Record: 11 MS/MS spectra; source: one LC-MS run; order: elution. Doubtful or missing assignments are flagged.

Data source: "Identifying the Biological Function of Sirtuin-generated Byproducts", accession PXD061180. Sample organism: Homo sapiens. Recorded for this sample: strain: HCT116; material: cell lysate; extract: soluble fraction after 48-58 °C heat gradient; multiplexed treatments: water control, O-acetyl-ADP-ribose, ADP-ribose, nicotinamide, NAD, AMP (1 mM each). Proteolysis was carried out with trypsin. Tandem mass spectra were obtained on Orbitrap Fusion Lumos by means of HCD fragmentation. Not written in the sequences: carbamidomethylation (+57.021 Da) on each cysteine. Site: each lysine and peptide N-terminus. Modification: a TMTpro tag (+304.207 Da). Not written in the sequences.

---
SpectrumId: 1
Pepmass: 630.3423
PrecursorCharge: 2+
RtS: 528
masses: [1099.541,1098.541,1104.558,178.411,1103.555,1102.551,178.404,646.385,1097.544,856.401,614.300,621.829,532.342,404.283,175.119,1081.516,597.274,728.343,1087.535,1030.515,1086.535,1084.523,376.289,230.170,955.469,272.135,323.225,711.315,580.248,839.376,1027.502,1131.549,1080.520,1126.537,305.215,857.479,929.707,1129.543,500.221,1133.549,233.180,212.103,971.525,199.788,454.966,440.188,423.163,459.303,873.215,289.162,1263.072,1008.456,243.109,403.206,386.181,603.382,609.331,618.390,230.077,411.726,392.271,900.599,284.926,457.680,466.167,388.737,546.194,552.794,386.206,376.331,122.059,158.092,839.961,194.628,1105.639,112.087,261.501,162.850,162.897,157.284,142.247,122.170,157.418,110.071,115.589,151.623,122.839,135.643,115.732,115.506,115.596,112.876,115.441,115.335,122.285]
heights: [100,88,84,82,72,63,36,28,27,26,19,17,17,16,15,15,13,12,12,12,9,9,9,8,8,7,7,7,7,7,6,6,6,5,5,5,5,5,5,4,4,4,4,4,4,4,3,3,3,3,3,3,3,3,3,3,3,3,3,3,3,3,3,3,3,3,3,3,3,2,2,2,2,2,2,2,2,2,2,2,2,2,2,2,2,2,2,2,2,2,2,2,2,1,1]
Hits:
1) VQNPNNNR | 99%
Precursor error: -0.2 ppm
Explained intensity: 23%
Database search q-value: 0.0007
Peptide ends: one end was not made by the enzyme
Labelled peaks:
  112.087 imm R-NH3
  158.092 y1-NH3
  175.119 y1
  272.135 y2-NH3
  289.162 y2
  305.215 whole tag
  376.289 a1
  386.181 y3-NH3
  403.206 y3
  404.283 b1
  440.188 NPNN internal
  500.221 y4-NH3
  532.342 b2
  597.274 y5-NH3
  614.300 y5
  618.390 a3
  621.829 precursor-NH3^2
  646.385 b3
  711.315 y6-NH3
  728.343 y6
  839.376 y7-NH3
  856.401 y7
  857.479 b5
  971.525 b6

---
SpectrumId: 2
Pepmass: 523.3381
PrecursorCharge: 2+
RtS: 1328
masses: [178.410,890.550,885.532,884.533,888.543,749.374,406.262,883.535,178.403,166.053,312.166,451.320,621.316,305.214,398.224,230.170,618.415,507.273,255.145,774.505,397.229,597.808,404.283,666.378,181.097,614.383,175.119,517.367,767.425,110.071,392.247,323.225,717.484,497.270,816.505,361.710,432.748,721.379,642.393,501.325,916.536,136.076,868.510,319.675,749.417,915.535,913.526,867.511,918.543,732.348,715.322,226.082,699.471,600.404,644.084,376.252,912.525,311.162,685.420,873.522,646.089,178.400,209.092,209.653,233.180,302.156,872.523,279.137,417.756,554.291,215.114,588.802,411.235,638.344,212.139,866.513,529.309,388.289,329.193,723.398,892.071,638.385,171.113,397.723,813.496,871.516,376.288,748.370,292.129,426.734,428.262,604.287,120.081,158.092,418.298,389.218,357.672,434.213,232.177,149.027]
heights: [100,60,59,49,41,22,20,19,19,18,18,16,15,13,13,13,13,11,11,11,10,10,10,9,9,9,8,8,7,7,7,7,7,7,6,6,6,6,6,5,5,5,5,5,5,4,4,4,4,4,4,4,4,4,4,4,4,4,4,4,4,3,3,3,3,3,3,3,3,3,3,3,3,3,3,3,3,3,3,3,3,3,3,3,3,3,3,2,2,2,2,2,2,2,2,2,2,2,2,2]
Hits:
1) VITVGPR | 85%
Precursor error: +0.0 ppm
Explained intensity: 14%
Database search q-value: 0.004
Peptide ends: one end was not made by the enzyme
Labelled peaks:
  158.092 y1-NH3
  175.119 y1
  255.145 y2-NH3
  305.214 whole tag
  312.166 y3-NH3
  329.193 y3
  376.288 a1
  404.283 b1
  411.235 y4-NH3
  428.262 y4
  517.367 b2
  529.309 y5
  600.404 b3-H2O
  618.415 b3
  642.393 y6
  699.471 b4-H2O
  717.484 b4
  774.505 b5

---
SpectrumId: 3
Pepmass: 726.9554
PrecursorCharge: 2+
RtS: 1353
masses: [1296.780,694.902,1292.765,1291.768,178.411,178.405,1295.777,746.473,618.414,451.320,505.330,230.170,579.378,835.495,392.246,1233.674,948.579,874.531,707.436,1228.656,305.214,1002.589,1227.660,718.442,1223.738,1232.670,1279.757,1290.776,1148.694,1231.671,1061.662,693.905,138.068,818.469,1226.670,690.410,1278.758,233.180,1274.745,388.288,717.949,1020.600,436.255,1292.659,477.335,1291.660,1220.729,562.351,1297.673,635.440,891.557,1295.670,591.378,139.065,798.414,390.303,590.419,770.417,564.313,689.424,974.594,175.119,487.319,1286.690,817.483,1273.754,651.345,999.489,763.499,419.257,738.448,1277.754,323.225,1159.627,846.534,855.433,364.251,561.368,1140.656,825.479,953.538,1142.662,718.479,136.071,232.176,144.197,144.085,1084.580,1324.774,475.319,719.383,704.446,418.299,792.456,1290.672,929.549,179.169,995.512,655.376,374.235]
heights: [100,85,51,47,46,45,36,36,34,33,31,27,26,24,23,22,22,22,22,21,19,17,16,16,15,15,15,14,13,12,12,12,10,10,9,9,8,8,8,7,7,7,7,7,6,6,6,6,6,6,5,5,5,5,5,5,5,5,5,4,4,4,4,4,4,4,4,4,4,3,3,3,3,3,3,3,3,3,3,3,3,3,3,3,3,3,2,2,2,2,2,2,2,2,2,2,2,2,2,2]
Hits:
1) SLLQQQK | 99%
Precursor error: +0.4 ppm
Explained intensity: 33%
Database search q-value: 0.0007
Peptide ends: one end was not made by the enzyme
Labelled peaks:
  305.214 whole tag
  364.251 a1
  392.246 b1
  451.320 y1
  477.335 a2
  487.319 b2-H2O
  505.330 b2
  561.368 y2-H2O
  562.351 y2-NH3
  579.378 y2
  590.419 a3
  618.414 b3
  689.424 y3-H2O
  690.410 y3-NH3
  707.436 y3
  717.949 precursor-H2O^2
  718.442 precursor-NH3^2
  718.479 a4
  746.473 b4
  817.483 y4-H2O
  818.469 y4-NH3
  835.495 y4
  846.534 a5
  874.531 b5
  948.579 y5
  974.594 a6
  1002.589 b6
  1061.662 y6

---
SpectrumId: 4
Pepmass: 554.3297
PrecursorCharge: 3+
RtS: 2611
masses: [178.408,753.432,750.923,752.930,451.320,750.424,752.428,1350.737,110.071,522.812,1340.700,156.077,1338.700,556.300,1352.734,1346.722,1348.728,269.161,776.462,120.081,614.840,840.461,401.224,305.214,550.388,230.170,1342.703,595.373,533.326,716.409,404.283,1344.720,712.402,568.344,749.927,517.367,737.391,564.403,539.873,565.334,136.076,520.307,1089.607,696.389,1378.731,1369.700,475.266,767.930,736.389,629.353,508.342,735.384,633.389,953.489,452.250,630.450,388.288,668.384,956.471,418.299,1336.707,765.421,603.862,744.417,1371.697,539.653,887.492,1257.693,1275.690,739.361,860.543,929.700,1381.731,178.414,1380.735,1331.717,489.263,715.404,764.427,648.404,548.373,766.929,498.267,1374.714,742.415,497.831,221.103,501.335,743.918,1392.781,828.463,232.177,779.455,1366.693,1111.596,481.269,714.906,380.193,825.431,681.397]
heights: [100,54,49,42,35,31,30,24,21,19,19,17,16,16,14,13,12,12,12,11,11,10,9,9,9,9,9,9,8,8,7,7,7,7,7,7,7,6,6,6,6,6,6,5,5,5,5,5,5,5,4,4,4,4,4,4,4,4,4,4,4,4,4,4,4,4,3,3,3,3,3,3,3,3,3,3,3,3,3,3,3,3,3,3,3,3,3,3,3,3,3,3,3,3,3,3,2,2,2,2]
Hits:
1) VLITENDVK and a sodium ion in place of a proton (+21.982 Da), position not fixed by the fragments | 40%
Labelled peaks:
  305.214 whole tag
  401.224 y4^2
  404.283 b1
  451.320 y1
  517.367 b2
  550.388 y2
  629.353 y8^2
  630.450 b3
  860.543 b5
  1111.596 b7
  1257.693 y8

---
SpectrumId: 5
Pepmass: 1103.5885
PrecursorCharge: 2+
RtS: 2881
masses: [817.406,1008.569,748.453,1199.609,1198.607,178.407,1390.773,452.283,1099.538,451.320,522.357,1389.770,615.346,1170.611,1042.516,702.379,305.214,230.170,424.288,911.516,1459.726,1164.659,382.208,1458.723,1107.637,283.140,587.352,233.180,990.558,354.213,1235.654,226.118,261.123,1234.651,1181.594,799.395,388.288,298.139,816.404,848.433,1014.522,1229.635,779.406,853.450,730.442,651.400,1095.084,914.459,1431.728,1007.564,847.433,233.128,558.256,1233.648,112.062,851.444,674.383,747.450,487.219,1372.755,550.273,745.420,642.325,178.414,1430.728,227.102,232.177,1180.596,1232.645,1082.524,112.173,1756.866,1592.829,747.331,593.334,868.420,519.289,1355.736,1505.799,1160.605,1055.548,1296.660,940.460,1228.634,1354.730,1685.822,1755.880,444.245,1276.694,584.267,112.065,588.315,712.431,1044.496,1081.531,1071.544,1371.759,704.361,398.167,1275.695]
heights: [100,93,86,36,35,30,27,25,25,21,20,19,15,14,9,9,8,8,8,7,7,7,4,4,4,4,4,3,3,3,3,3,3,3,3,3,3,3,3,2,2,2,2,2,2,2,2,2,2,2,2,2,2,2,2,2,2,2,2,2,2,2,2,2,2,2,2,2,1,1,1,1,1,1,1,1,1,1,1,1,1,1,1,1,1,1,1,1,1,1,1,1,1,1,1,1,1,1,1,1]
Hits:
1) FYSDPQGVPYPEAK | 99%
Precursor error: +1.0 ppm
Explained intensity: 84%
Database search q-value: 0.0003
Peptide ends: one end was not made by the enzyme
Labelled peaks:
  226.118 PQ internal
  227.102 PE internal
  233.128 PY-CO internal
  261.123 PY internal
  283.140 PQG internal
  298.139 PEA internal
  305.214 whole tag
  382.208 PQGV internal
  398.167 DPQG internal
  424.288 a1
  451.320 y1
  452.283 b1
  487.219 PYPE internal
  522.357 y2
  558.256 PYPEA internal
  587.352 a2
  615.346 b2
  642.325 PQGVPY internal
  651.400 y3
  674.383 a3
  702.379 b3
  730.442 y4-H2O
  748.453 y4
  799.395 b4-H2O
  817.406 b4
  911.516 y5
  914.459 b5
  990.558 y6-H2O
  1008.569 y6
  1014.522 a6
  1042.516 b6
  1071.544 a7
  1081.531 b7-H2O
  1095.084 precursor-NH3^2
  1099.538 b7
  1107.637 y7
  1164.659 y8
  1170.611 a8
  1180.596 b8-H2O
  1198.607 b8
  1199.609 b8+i
  1275.695 y9-NH3
  1276.694 y9-NH3+i
  1371.759 y10-H2O
  1372.755 y10-NH3
  1389.770 y10
  1390.773 y10+i
  1430.728 a10
  1431.728 a10+i
  1458.723 b10
  1459.726 b10+i

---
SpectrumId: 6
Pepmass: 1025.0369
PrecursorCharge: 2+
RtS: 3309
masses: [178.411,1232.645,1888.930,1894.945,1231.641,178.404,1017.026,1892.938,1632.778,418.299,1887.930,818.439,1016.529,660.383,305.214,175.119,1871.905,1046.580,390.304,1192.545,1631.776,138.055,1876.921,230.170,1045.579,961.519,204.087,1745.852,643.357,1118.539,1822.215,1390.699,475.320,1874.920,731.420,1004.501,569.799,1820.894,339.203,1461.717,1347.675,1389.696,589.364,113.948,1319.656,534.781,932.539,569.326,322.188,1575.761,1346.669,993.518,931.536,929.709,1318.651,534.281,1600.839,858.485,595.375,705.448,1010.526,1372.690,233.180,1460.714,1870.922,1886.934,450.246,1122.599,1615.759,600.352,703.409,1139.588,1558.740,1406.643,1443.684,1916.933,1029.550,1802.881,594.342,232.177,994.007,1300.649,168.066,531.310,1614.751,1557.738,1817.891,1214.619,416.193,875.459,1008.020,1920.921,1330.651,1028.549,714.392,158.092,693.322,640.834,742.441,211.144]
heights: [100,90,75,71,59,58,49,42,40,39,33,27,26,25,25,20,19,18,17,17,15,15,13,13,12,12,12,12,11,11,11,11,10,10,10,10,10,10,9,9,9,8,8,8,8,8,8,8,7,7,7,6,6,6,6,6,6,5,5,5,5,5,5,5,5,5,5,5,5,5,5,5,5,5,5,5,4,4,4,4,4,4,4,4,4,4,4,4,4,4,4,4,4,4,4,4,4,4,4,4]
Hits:
1) LGNNDGENLSAPLQFR | 99%
Precursor error: -0.9 ppm
Explained intensity: 33%
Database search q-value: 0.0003
Peptide ends: one end was not made by the enzyme
Labelled peaks:
  158.092 y1-NH3
  175.119 y1
  305.214 whole tag
  322.188 y2
  339.203 PLQ internal
  390.304 a1
  418.299 b1
  450.246 y3
  475.320 b2
  589.364 b3
  643.357 y5-NH3
  660.383 y5
  703.409 b4
  714.392 y6-NH3
  731.420 y6
  818.439 b5
  875.459 b6
  931.536 y8
  1004.501 b7
  1016.529 precursor-NH3^2
  1017.026 precursor-NH3^2+i
  1028.549 y9-NH3
  1029.550 y9-NH3+i
  1045.579 y9
  1118.539 b8
  1300.649 b10-H2O
  1318.651 b10
  1319.656 b10+i
  1346.669 y12
  1347.675 y12+i
  1389.696 b11
  1390.699 b11+i
  1443.684 y13-NH3
  1460.714 y13
  1461.717 y13+i
  1557.738 y14-NH3
  1558.740 y14-NH3+i
  1614.751 y15-NH3
  1615.759 y15-NH3+i
  1631.776 y15

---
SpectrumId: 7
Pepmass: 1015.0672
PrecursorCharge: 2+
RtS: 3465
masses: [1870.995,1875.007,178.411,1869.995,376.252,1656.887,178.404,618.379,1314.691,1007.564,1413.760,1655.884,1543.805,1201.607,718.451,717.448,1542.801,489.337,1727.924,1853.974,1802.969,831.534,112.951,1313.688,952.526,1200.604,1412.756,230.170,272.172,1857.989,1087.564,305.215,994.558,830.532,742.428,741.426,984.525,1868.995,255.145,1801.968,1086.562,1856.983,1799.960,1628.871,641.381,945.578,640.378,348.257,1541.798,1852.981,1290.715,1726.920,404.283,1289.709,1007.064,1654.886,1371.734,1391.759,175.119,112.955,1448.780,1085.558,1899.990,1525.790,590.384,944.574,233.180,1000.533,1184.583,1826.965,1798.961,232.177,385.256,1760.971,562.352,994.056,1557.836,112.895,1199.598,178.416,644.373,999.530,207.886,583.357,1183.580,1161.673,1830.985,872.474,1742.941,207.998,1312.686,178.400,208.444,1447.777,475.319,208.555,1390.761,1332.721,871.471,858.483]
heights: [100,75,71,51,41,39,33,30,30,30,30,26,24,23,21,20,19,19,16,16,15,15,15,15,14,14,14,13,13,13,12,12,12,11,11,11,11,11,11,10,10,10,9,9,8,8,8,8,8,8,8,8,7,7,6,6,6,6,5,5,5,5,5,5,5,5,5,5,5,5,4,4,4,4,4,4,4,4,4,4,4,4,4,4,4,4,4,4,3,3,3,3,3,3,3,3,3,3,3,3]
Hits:
1) ALEVLNSQETGPTLPR | 99%
Precursor error: +1.1 ppm
Explained intensity: 18%
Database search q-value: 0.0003
Peptide ends: one end was not made by the enzyme
Labelled peaks:
  175.119 y1
  255.145 y2-NH3
  272.172 y2
  305.215 whole tag
  348.257 a1
  376.252 b1
  385.256 y3
  489.337 b2
  583.357 y5
  590.384 a3
  618.379 b3
  640.378 y6
  717.448 b4
  741.426 y7
  830.532 b5
  944.574 b6
  1085.558 y10
  1199.598 y11
  1312.686 y12
  1371.734 b10-H2O

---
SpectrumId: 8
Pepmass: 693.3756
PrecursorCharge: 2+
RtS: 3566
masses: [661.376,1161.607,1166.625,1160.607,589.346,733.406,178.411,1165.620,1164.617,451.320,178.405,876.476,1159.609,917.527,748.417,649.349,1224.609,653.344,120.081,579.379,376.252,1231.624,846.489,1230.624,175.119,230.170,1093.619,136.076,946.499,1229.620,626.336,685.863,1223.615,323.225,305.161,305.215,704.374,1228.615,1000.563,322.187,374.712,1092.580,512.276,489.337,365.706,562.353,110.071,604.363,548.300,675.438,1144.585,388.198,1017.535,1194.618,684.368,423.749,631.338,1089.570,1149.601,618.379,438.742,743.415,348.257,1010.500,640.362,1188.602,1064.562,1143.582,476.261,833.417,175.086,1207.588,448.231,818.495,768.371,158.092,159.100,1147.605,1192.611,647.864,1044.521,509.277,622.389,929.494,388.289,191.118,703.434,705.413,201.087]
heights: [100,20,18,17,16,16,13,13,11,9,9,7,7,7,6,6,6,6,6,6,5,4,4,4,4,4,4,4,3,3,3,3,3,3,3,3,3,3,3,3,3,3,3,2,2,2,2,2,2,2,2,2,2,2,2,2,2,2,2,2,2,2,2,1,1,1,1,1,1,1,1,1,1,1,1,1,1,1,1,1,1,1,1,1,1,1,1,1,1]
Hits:
1) ALEDLAM[+15.9949]FR | 90%
Precursor error: +1.5 ppm
Explained intensity: 45%
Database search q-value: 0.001
Peptide ends: one end was not made by the enzyme
Labelled peaks:
  120.081 imm F
  158.092 y1-NH3
  175.119 y1
  305.161 y2-NH3
  305.215 whole tag
  322.187 y2
  348.257 a1
  376.252 b1
  476.261 y4-CH4SO
  489.337 b2
  589.346 y5-CH4SO
  618.379 b3
  653.344 y5
  661.376 precursor-CH4SO^2
  684.368 precursor-H2O^2
  704.374 y6-CH4SO
  705.413 a4
  733.406 b4
  768.371 y6
  818.495 a5
  833.417 y7-CH4SO
  846.489 b5
  917.527 b6
  946.499 y8-CH4SO
  1000.563 b7-CH4SO
  1010.500 y8
  1064.562 b7

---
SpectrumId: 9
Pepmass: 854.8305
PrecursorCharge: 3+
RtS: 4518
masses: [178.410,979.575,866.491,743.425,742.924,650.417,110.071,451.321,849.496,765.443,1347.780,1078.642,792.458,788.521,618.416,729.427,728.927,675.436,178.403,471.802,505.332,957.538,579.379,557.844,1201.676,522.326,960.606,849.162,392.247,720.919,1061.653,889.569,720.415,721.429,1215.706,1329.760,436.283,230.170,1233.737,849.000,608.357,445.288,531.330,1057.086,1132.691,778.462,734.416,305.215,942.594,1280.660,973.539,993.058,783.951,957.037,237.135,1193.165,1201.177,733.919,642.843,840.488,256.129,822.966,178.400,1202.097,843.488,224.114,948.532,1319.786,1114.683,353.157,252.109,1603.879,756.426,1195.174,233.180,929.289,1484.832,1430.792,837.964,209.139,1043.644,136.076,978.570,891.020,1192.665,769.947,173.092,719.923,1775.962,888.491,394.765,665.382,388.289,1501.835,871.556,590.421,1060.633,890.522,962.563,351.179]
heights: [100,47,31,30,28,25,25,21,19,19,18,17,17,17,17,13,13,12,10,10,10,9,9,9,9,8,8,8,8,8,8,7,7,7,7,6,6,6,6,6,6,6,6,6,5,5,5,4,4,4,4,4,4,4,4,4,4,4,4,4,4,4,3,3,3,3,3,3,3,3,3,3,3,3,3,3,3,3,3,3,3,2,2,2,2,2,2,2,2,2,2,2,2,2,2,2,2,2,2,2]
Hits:
1) SLIGLTATATNHVLTDAQK | 99%
Precursor error: +0.9 ppm
Explained intensity: 61%
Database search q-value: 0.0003
Peptide ends: one end was not made by the enzyme
Labelled peaks:
  110.071 imm H
  173.092 TA internal
  209.139 HV-CO internal
  224.114 NH-CO internal
  237.135 HV internal
  252.109 NH internal
  305.215 whole tag
  351.179 NHV internal
  353.157 TNH internal
  392.247 b1
  451.321 y1
  505.332 b2
  579.379 y2
  590.421 a3
  608.357 y8^2
  618.416 b3
  650.417 y3
  665.382 y9^2
  675.436 b4
  733.919 b12-H2O^2
  734.416 b12-NH3^2
  742.924 b12^2
  743.425 b12^2+i
  765.443 y4
  783.951 b13-NH3^2
  788.521 b5
  792.458 b13^2
  840.488 b14-NH3^2
  849.000 b14^2
  849.162 precursor-NH3^3
  849.496 precursor-NH3^3+i
  866.491 y5
  871.556 b6-H2O
  889.569 b6
  890.522 b15-H2O^2
  891.020 b15-H2O^2+i
  942.594 b7-H2O
  948.532 b16-NH3^2
  957.037 b16^2
  960.606 b7
  979.575 y6
  1043.644 b8-H2O
  1060.633 y7-H2O
  1061.653 b8
  1078.642 y7
  1114.683 b9-H2O
  1132.691 b9
  1215.706 y8
  1233.737 b10
  1319.786 a11
  1347.780 b11
  1430.792 y10
  1484.832 b12
  1501.835 y11

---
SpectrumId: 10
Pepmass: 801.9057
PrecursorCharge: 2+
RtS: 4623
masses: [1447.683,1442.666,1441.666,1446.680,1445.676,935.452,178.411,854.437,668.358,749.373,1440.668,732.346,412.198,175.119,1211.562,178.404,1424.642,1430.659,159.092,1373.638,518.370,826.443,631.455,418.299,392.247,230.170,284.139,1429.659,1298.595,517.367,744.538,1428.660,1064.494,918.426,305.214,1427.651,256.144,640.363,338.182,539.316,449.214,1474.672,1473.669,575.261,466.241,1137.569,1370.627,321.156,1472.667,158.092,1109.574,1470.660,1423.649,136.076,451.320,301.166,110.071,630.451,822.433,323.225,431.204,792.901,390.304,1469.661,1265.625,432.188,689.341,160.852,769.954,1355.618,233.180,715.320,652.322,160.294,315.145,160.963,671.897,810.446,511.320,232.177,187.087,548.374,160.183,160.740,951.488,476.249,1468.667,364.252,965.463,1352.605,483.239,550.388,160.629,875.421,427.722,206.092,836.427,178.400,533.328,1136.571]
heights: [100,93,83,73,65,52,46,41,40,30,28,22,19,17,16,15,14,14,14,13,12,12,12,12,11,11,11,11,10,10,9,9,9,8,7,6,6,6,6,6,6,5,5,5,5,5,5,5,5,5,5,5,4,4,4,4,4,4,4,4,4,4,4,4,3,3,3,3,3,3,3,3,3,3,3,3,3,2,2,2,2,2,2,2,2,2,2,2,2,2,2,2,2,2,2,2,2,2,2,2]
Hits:
1) SFEWPWQYR | 99%
Precursor error: +1.1 ppm
Explained intensity: 32%
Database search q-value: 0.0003
Peptide ends: one end was not made by the enzyme
Labelled peaks:
  136.076 imm Y
  158.092 y1-NH3
  159.092 imm W
  175.119 y1
  305.214 whole tag
  321.156 y2-NH3
  338.182 y2
  364.252 a1
  392.247 b1
  412.198 PWQ internal
  449.214 y3-NH3
  466.241 y3
  511.320 a2
  539.316 b2
  575.261 PWQY internal
  640.363 a3
  652.322 y4
  668.358 b3
  732.346 y5-NH3
  749.373 y5
  792.901 precursor-H2O^2
  826.443 a4
  836.427 b4-H2O
  854.437 b4
  918.426 y6-NH3
  935.452 y6
  951.488 b5
  1064.494 y7
  1109.574 a6
  1137.569 b6
  1211.562 y8
  1265.625 b7

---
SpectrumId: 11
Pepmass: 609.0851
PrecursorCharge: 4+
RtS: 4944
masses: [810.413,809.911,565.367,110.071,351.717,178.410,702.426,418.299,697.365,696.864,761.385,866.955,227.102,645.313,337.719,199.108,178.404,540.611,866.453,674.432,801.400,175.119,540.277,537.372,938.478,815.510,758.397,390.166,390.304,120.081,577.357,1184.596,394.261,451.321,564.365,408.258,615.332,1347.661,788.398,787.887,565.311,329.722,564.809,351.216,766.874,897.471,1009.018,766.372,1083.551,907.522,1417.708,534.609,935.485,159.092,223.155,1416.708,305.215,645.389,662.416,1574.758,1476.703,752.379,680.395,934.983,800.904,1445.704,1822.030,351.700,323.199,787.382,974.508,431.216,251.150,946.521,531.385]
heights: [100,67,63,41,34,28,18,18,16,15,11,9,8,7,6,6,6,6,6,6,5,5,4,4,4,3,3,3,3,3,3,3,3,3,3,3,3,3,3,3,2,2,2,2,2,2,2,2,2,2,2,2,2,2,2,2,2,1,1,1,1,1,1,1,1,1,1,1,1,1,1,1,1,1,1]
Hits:
1) LFHLPEYTWR[+28.0313]LPCGGVR | 55%
Labelled peaks:
  110.071 imm H
  120.081 imm F
  159.092 imm W
  175.119 y1
  199.108 PE-CO internal
  223.155 HL-CO internal
  227.102 PE internal
  251.150 HL internal
  305.215 whole tag
  351.717 b3^2
  390.166 PEY internal
  390.304 a1
  408.258 b4^2
  418.299 b1
  537.372 a2
  540.277 y13^3
  540.611 y13^3+i
  564.809 y9^2
  565.311 y9^2+i
  565.367 b2
  615.332 y10^2
  645.313 y6
  674.432 a3
  696.864 y11^2
  697.365 y11^2+i
  702.426 b3
  752.379 y12-H2O^2
  758.397 y7
  761.385 y12^2
  800.904 y13-H2O^2
  801.400 y13-NH3^2
  809.911 y13^2
  810.413 y13^2+i
  815.510 b4
  866.453 y14^2
  866.955 y14^2+i
  934.983 y15^2
  935.485 y15^2+i